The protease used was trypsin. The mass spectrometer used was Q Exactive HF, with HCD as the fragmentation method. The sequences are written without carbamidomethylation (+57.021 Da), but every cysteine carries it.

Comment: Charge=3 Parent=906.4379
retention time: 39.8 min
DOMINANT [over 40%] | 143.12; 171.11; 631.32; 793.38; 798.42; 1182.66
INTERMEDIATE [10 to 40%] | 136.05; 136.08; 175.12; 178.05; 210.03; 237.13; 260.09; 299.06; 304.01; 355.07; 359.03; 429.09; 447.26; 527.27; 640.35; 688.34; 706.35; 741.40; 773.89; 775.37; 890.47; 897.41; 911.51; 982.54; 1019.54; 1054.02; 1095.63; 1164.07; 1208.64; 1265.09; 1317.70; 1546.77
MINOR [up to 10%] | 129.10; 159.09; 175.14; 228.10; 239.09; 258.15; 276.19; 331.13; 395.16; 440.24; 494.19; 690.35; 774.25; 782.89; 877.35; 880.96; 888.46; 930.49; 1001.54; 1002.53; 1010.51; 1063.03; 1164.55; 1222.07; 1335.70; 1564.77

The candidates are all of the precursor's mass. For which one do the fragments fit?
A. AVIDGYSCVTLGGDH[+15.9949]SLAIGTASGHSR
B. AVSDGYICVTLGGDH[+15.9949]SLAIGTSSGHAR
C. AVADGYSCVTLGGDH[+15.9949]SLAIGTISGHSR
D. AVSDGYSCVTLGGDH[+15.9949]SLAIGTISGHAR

Choose D, AVSDGYSCVTLGGDH[+15.9949]SLAIGTISGHAR.

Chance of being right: 0.90
Peak assignments: {"immonium Y": 136.08, "a(2)": 143.12, "b(2)": 171.11, "y(1)": 175.12, "b(3)": 258.15, "SDG internal": 260.09, "y(4)": 440.24, "y(9)-H2O²⁺": 447.26, "y(5)": 527.27, "y(6)": 640.35, "y(7)": 741.40, "y(16)-H2O²⁺": 773.89, "y(16)²⁺": 782.89, "y(8)": 798.42, "y(18)-H2O²⁺": 880.96, "y(9)": 911.51, "y(19)-H2O²⁺": 930.49, "y(10)": 982.54, "y(20)-H2O²⁺": 1010.51, "y(21)-H2O²⁺": 1054.02, "y(21)²⁺": 1063.03, "y(11)": 1095.63, "y(23)-H2O²⁺": 1164.07, "y(23)-NH3²⁺": 1164.55, "y(12)": 1182.66, "y(24)-NH3²⁺": 1222.07, "y(25)-H2O²⁺": 1265.09, "y(13)-H2O": 1317.70, "y(13)": 1335.70, "y(16)-H2O": 1546.77}